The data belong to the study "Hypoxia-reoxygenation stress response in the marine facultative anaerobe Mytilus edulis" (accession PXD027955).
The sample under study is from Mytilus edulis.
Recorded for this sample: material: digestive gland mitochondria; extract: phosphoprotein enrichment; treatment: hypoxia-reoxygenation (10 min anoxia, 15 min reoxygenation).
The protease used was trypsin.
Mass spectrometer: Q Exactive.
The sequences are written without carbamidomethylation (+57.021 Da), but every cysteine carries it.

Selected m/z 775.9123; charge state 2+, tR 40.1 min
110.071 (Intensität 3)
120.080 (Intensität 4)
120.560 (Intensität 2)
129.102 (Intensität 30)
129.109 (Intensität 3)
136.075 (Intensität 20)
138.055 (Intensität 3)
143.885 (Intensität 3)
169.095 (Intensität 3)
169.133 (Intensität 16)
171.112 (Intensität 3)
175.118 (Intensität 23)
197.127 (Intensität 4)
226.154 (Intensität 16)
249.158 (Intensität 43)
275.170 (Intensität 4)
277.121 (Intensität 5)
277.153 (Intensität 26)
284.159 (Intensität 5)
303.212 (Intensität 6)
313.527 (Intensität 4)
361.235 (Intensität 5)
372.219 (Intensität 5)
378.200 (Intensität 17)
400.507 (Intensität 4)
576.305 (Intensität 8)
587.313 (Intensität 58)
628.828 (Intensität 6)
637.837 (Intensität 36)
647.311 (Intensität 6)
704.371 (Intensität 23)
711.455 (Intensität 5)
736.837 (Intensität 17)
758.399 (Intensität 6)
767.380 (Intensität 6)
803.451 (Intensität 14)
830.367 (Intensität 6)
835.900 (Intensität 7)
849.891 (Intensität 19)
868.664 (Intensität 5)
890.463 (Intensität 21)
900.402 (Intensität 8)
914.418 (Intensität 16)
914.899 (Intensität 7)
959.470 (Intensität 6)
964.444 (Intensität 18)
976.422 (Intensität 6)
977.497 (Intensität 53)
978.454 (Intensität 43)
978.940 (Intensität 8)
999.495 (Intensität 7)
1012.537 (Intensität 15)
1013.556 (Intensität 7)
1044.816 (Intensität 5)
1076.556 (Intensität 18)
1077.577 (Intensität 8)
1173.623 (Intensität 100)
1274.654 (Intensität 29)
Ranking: {"YITPVSSVQSGEKR": "high"}
Formula: C67H111N19O23 | Calculated monoisotopic mass: 1549.8100 Da | Precursor error: +0.0 ppm | Cleavages seen: 9 of 13 | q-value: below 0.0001 | Precursor neutral mass: 1549.810 Da
Fragment annotation:
175.118  y1
303.212  y2
576.305  y5
704.371  y6
890.463  y8
977.497  y9
1076.556  y10
1173.623  y11
587.313  y11++
1274.654  y12
637.837  y12++
277.153  b2
378.200  b3
628.828  y12-H2O++
249.158  a2
169.133  PV-CO internal
197.127  PV internal
284.159  PVS internal
136.075  immonium Y